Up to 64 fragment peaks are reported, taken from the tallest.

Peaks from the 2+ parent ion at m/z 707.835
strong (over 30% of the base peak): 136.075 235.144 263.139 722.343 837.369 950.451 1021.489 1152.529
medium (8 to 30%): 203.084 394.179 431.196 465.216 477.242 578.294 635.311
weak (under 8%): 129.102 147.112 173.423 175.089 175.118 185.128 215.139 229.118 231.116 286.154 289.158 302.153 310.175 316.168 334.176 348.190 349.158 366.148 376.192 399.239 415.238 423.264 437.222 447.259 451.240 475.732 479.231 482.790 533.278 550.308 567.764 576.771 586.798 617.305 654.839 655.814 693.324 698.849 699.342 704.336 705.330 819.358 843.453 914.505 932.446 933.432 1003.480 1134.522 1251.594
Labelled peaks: {"imm Y": 136.08, "internal MA-CO": 175.09, "y1": 175.12, "internal AL": 185.13, "internal MA": 203.08, "internal LD": 229.12, "internal VM": 231.12, "a2": 235.14, "b2": 263.14, "y2": 289.16, "internal VMA": 302.15, "internal MAL": 316.17, "y3": 376.19, "b3": 394.18, "internal VMAL": 415.24, "internal MALD": 431.20, "a4": 437.22, "b4": 465.22, "y9++": 475.73, "y4": 477.24, "a5": 550.31, "y11-H2O++": 567.76, "y11++": 576.77, "b5": 578.29, "y6-H2O": 617.31, "y6": 635.31, "b6": 693.32, "y7-H2O": 704.34, "y7": 722.34, "b8-H2O": 819.36, "b8": 837.37, "y9-H2O": 932.45, "y9-NH3": 933.43, "y9": 950.45, "y10-H2O": 1003.48, "y10": 1021.49, "y11-H2O": 1134.52, "y11": 1152.53, "y12": 1251.59}
First choice: YVMALDSGTTSNR (0.99)
Modified residues: none; Formula: C58H95N17O22S; Calculated mass: 1413.6558 Da; Cleavages seen: 12 of 12; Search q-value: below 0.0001

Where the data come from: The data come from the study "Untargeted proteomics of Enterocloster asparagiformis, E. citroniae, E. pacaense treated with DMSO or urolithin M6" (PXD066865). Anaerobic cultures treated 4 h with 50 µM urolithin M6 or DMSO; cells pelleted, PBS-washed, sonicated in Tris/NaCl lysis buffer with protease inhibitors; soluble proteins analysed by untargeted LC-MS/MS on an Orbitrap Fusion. Sample conditions: material: cell lysate; treatment: vehicle (DMSO); time: 4 h. Enzyme used for proteolysis: trypsin. The spectra were recorded on Orbitrap Fusion.